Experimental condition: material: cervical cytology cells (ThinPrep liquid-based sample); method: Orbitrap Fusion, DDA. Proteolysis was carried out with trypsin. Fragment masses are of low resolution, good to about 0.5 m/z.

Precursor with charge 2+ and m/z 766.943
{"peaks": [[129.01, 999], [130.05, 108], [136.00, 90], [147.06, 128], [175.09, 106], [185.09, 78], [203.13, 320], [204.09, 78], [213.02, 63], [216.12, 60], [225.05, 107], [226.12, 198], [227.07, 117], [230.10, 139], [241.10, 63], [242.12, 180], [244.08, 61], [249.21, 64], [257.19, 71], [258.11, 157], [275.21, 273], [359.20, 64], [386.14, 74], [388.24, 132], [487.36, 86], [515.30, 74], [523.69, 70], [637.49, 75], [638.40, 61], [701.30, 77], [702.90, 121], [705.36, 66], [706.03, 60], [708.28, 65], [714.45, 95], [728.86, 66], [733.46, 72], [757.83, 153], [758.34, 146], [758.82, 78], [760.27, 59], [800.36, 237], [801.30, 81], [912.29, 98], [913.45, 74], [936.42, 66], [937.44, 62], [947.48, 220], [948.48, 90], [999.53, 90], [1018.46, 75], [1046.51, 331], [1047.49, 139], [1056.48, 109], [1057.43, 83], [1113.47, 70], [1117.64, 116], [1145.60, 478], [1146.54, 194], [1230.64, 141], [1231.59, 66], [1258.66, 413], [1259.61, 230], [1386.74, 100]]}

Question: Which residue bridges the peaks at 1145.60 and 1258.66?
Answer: The difference is 113.06, which corresponds to leucine or isoleucine (L/I), residue mass 113.08.

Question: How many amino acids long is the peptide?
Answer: Number of residues: 13.

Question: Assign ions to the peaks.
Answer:
- 147.06: y1 +K
- 275.21: y2 +K
- 388.24: y3 +L
- 487.36: y4 +V
- 733.46: y6 +FV
- 800.36: b7
- 947.48: b8 +F
- 1046.51: b9 +V
- 1145.60: b10 +V
- 1258.66: b11 +L
- 1386.74: b12 +K
- 257.19: y2-H2O
- 258.11: y2-NH3
- 129.01: a1
- 1018.46: a9
- 1230.64: a11
- 757.83: p-H2O(2+)
- 801.30: b7 iso1
- 948.48: b8 iso1
- 1047.49: b9 iso1
- 1146.54: b10 iso1
- 1259.61: b11 iso1

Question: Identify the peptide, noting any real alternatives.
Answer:
1. RATLENDFVVLKK (prob. 99%)